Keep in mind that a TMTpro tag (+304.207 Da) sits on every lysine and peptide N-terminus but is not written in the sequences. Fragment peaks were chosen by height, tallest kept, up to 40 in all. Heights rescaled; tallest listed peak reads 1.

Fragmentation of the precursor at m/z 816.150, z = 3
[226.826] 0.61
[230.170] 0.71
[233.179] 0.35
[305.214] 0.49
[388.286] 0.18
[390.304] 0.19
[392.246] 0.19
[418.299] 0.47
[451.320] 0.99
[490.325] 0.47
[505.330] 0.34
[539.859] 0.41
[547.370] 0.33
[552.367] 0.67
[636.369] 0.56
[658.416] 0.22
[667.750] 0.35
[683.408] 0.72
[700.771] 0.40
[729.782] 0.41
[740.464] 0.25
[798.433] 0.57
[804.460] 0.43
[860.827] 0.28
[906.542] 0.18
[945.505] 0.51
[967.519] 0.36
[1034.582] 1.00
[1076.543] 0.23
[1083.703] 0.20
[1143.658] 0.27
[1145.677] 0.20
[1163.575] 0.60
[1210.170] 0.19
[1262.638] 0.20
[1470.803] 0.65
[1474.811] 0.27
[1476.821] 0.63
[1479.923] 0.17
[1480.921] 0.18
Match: SIMPAYPWLAEKK
Estimated probability: 99%
Modifications: only the fixed ones
Formula: C97[13C]21H187N19[15N]6O27S
Explained intensity: 25%
Cleavages seen: 7 of 12
Protein match: cytochrome-c oxidase (fixN, Q6MK05)
Residues the ladder does not order: P4-A5, P7-L9, A10-K12
What each peak is: cleaved tag at 305.214, b1+ at 392.246, y1+ at 451.320, b2+ at 505.330, b3+ at 636.369, y7++ at 740.464, b5+ at 804.460, b6+ at 967.519, y4+ at 1083.703, y7+ at 1479.923, y7+ isotope at 1480.921

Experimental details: The material is from Bdellovibrio bacteriovorus HD100. Experimental condition: strain: HD100 and K-12 MG1655; material: cell pellet; genotype: wild type; medium: Ca/HEPES buffer. The sample was digested using trypsin. Tandem mass spectra were obtained on Orbitrap Fusion Lumos.